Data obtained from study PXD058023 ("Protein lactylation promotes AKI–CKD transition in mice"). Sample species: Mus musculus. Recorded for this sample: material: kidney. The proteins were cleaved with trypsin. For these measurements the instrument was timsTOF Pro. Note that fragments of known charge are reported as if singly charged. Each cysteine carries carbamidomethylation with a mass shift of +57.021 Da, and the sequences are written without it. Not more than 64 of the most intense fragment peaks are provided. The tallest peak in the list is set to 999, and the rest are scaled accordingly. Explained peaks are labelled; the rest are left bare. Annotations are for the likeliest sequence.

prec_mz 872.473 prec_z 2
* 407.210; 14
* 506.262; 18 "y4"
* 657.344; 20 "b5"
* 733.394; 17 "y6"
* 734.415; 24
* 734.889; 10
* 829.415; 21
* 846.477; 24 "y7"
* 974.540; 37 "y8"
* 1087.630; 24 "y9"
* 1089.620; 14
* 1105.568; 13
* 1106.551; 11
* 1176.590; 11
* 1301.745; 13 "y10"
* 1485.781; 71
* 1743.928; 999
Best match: EALEK[+86.0368]LQLNIVEMK
Probability correct: 40%